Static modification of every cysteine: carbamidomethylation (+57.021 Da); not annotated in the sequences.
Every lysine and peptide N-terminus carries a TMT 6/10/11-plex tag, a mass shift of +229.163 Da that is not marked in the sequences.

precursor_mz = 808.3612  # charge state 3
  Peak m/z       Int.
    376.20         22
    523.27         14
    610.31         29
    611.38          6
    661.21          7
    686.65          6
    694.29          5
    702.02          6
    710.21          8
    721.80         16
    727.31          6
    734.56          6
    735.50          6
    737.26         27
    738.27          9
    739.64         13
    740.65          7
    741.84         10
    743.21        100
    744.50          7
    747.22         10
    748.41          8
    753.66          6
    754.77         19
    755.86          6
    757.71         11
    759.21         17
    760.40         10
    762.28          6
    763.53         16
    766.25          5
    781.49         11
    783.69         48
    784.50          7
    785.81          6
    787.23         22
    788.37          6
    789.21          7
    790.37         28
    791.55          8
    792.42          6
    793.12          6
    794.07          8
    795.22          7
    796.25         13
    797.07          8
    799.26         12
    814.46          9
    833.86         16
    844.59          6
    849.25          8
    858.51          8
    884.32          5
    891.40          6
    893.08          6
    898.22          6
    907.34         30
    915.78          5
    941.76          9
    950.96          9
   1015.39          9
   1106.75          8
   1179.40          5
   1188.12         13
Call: none found
Measured neutral mass: 2422.062 Da

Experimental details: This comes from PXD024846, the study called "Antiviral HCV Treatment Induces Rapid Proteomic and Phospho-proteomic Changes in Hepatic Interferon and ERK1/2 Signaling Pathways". The sample originates from Homo sapiens. Recorded for this sample: material: liver biopsy; clinical group: chronic hepatitis C virus infection; treatment: before and after direct-acting antiviral therapy mixed in TMT plex. Instrument of acquisition: Orbitrap Fusion. Fragment m/z values are accurate only to about 0.5.